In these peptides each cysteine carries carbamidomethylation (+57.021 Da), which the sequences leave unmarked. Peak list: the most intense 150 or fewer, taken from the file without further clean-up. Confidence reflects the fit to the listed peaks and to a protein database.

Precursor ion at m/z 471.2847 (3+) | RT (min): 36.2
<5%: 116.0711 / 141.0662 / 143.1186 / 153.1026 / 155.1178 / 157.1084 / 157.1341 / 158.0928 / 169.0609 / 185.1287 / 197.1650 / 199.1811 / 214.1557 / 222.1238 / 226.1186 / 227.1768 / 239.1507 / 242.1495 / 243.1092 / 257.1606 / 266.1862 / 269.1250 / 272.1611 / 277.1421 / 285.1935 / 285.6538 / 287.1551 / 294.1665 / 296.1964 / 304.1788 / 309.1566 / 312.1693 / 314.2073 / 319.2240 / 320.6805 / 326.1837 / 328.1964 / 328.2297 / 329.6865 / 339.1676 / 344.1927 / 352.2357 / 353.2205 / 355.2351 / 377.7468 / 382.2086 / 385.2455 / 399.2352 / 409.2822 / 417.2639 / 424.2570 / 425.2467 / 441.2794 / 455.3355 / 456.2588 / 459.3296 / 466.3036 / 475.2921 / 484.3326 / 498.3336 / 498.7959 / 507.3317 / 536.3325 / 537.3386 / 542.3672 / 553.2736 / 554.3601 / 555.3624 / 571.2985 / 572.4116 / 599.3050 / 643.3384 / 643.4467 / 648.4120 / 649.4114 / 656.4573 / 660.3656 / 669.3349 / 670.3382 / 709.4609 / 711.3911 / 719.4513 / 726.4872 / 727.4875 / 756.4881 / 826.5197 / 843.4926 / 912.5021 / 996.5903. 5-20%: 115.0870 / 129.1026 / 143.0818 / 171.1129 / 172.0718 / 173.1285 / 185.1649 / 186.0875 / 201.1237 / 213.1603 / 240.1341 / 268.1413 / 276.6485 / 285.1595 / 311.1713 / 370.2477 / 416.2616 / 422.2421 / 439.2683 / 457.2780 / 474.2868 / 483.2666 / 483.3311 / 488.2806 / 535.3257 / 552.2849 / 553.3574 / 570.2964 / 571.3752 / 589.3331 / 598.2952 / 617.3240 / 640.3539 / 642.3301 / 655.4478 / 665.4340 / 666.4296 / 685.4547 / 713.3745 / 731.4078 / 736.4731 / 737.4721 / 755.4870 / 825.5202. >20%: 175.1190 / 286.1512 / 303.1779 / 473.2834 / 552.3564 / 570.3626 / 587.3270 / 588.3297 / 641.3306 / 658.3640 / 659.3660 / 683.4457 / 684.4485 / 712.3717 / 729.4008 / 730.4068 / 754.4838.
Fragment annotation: y1 +R at 175.1190; y2 +Q at 303.1779; y3 +I at 416.2616; y4 +G at 473.2834; y5 +N at 587.3270; y5++ at 294.1665; y6 +A at 658.3640; y6++ at 329.6865; y7 +A at 729.4008; b2 +KQ at 257.1606; b3 +L at 370.2477; b4 +L at 483.3311; b5 +S at 570.3626; b6 +L at 683.4457; b7 +A at 754.4838; b7++ at 377.7468; b8 +A at 825.5202; b10 +NG at 996.5903; b10++ at 498.7959; y1-H2O at 157.1084; y1-NH3 at 158.0928; y2-NH3 at 286.1512; y3-NH3 at 399.2352; y4-NH3 at 456.2588; y5-NH3 at 570.2964; y5-NH3++ at 285.6538; y7-NH3 at 712.3717; b2-H2O at 239.1507; b2-NH3 at 240.1341; b3-H2O at 352.2357; b3-NH3 at 353.2205; b4-NH3 at 466.3036; b5-H2O at 552.3564; b6-H2O at 665.4340; b7-H2O at 736.4731; a4 at 455.3355; a5 at 542.3672; a6 at 655.4478; a7 at 726.4872; internal-AA-CO at 115.0870; internal-AA at 143.0818; internal-GI-CO at 143.1186; internal-LA-CO at 157.1341; internal-GI at 171.1129; internal-NG at 172.0718; internal-LS-CO at 173.1285; internal-LA at 185.1287; internal-AN at 186.0875; internal-LL-CO at 199.1811; internal-LS at 201.1237; internal-QL-CO at 214.1557; internal-LL at 227.1768; internal-QL at 242.1495; internal-ANG at 243.1092; internal-SLA at 272.1611; internal-LLS-H2O at 296.1964; internal-LLS at 314.2073; internal-QLL at 355.2351; internal-LSLA at 385.2455; y2-NH3 13C at 287.1551; y2 13C at 304.1788; y3 13C at 417.2639; y4 13C at 474.2868; y4 13C2 at 475.2921; b4 13C at 484.3326; b5-H2O 13C at 553.3574; b5-H2O 13C2 at 554.3601; b5-H2O 13C3 at 555.3624; y5-NH3 13C at 571.2985; y5 13C at 588.3297; y5 13C2 at 589.3331; a6 13C at 656.4573; y6 13C at 659.3660; y6 13C2 at 660.3656; b6 13C at 684.4485; b6 13C2 at 685.4547; y7-NH3 13C at 713.3745; a7 13C at 727.4875; y7 13C at 730.4068; y7 13C2 at 731.4078; b7 13C at 755.4870; b7 13C2 at 756.4881; b8 13C at 826.5197
Interpretation: KQLLSLAANGIQR
Confidence: almost certain, 99%
Elemental formula: C61H110N20O18; Mass error: +1.1 ppm; Share of listed intensity explained: 76%; Cleavages seen: 11 of 12; Protein's organism: Homo sapiens; Neutral mass: 1410.832 Da

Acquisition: Organism: Homo sapiens. Fragmentation was carried out by HCD.